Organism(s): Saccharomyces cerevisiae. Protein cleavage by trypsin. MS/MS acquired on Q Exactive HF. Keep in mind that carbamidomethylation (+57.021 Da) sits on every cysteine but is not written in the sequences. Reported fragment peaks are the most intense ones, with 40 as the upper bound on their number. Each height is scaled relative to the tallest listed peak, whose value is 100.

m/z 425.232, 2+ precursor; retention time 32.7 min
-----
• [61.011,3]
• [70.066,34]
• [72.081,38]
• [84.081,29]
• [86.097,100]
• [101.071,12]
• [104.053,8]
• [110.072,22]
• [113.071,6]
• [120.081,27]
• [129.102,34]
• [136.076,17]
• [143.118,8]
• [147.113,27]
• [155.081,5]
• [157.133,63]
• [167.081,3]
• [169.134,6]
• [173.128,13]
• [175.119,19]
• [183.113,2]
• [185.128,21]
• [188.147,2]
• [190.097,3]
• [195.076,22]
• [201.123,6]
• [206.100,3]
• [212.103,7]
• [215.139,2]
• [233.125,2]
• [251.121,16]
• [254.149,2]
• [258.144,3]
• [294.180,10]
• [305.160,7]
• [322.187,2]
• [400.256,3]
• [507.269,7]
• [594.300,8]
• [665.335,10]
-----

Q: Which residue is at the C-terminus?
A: Arginine (R)

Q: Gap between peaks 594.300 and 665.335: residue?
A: Spacing 71.035 -> alanine (A), residue mass 71.037.

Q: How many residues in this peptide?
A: Residues: 8.

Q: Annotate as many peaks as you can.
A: 86.097 is imm(L/I), 101.071 is imm(Q), 120.081 is imm(F), 157.133 is a2, 175.119 is y1, 185.128 is b2, 305.160 is y2-17, 322.187 is y2, 507.269 is y4, 594.300 is y5, 665.335 is y6

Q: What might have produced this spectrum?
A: {"ALASGQFR": "98%"}

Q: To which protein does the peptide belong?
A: Elongation factor 3A (YEF3, P16521), residues 861 to 868; it is shared, with other genes numbering 1.

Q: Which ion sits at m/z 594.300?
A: The peak at m/z 594.300 is assigned to y5, which represents the last 5 residues (SGQFR), charge 1+.

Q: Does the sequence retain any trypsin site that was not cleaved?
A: None present.